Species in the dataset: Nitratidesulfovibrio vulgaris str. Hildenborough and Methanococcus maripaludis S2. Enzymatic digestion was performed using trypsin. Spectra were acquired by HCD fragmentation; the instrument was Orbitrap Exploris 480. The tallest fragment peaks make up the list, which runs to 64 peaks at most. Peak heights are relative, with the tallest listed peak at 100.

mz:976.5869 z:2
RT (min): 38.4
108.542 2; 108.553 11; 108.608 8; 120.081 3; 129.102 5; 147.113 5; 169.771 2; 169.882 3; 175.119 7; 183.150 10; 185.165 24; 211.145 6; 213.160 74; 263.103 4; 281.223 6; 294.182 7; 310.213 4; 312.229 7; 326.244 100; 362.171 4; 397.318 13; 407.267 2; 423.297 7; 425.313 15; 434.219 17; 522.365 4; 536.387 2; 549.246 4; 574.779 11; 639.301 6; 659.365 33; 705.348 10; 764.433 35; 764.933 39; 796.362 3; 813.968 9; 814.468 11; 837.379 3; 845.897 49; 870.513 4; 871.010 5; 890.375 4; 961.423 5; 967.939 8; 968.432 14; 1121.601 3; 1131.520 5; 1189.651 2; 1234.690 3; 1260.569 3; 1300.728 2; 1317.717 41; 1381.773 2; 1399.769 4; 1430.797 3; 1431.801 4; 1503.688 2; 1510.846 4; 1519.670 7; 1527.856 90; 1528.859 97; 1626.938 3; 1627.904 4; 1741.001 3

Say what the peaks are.
147.113  y1
294.182  y2
407.267  y3
1317.717  y11
659.365  y11^2
1430.797  y12
1527.856  y13
764.433  y13^2
1626.938  y14
813.968  y14^2
870.513  y15^2
213.160  b2
326.244  b3
425.313  b4
522.365  b5
129.102  y1-H2O
185.165  a2
397.318  a4
183.150  internal-PI-CO
211.145  internal-PI
310.213  internal-LVP
312.229  internal-VLV
423.297  internal-LVPI
120.081  Imm-F
764.933  y13^2 iso1
814.468  y14^2 iso1
871.010  y15^2 iso1
1431.801  y12 iso1
1528.859  y13 iso1

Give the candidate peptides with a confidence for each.
  IVLVPIPNETARLEIFK, near certain, 99%

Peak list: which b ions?
b2, b3, b4 and b5.

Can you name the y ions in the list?
y1, y2, y3, y11, y12, y13, y14 and y15.

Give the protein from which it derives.
CDC48 cell division cycle protein family member (MMP0176, Q6M0U2, Methanococcus maripaludis), residues 671 to 687.